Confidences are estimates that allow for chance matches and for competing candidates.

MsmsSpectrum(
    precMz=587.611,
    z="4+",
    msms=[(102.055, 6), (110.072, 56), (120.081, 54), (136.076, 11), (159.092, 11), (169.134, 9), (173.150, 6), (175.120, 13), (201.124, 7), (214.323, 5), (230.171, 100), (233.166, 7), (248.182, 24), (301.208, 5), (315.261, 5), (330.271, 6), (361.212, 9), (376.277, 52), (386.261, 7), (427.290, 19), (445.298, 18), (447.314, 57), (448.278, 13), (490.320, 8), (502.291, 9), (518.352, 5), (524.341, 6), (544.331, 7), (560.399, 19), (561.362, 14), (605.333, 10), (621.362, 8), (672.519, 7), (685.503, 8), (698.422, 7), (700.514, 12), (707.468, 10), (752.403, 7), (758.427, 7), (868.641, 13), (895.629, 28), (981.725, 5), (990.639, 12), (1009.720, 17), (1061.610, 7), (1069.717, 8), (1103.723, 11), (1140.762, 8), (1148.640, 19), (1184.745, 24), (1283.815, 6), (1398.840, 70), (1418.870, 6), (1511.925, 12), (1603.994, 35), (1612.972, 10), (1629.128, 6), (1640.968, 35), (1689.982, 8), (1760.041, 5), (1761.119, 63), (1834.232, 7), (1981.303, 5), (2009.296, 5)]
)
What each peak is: [(376.277, "y1 +K(+229.16)"), (447.314, "y2 +A"), (560.399, "y3 +L"), (707.468, "y4 +F"), (445.298, "b2 +K(+229.16)S"), (1069.717, "b6"), (1184.745, "b7 +D"), (1283.815, "b8 +V"), (1398.840, "b9 +D"), (1511.925, "b10 +L"), (1640.968, "b11 +E"), (1689.982, "y11-NH3"), (427.290, "b2-H2O"), (524.341, "b3-H2O"), (330.271, "a1"), (1612.972, "a11"), (544.331, "internal-AK(+229.16)D"), (102.055, "immonium E"), (120.081, "immonium F"), (230.171, "tag ion")]
Match: K(+229.16)SPVAK(+229.16)DVDLEFLAK(+229.16)
Certainty: highly likely
Competing matches: none
Modified residues: a TMT 6/10/11-plex tag on K1, a TMT 6/10/11-plex tag on K6 and a TMT 6/10/11-plex tag on K15
Elemental formula: C100[13C]12H186N21[15N]3O29
Monoisotopic mass: 2346.4131 Da
Bond coverage: 10 of 14
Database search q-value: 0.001
Organism: Homo sapiens
Residues whose order the peaks leave open: K1-S2, P3-K6

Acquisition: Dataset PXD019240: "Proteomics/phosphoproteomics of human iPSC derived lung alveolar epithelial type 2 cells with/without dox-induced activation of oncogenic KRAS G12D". The origin of the sample is Homo sapiens. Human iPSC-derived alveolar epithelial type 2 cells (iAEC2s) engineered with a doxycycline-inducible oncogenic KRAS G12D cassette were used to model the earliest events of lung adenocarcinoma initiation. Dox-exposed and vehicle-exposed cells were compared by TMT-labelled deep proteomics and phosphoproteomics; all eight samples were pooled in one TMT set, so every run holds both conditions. Sample details: strain: iPSC line with NKX2-1 GFP and SFTPC tdTomato reporters; material: iPSC-derived alveolar epithelial type 2 cells; genotype: doxycycline-inducible KRAS G12D in AAVS1; extract: whole proteome; tmt mix: doxycycline vs vehicle. Digested with trypsin. Run on Q Exactive HF-X. The peak lists were processed by MaxQuant, which moves fragments of known charge to their 1+ m/z.